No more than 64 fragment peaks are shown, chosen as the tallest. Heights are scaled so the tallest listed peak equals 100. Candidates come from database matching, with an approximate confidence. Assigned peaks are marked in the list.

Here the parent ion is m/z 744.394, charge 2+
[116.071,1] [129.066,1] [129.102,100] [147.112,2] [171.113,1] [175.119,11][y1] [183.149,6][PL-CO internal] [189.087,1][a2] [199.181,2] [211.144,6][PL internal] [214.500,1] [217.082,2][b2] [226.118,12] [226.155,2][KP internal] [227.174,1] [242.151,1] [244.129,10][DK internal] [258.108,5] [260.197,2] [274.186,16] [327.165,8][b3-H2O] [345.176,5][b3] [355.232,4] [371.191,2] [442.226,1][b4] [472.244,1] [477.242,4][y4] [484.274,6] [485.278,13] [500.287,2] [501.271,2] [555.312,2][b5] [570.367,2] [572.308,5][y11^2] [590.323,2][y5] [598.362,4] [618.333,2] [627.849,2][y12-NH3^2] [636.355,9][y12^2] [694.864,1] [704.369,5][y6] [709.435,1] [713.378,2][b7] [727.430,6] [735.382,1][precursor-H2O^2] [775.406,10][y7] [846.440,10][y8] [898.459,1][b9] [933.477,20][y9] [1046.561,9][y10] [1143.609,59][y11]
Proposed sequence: TDKPLSAANITSNR
Assignment confidence: high
Molecular formula: C61H106N20O23
Theoretical neutral mass: 1486.7740 Da
Matched intensity: 50%
Backbone bonds with an ion: 10 of 13
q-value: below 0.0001
Precursor neutral mass: 1486.773 Da
Stretches of unproven order: T1-D2, T11-N13

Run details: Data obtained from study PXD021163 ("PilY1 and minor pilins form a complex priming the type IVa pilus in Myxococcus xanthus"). The sample under study is from Myxococcus xanthus DK 1622. Conditions of this sample: strain: DK1622 derivative. Protein digestion was performed with trypsin. These spectra were measured on Q Exactive.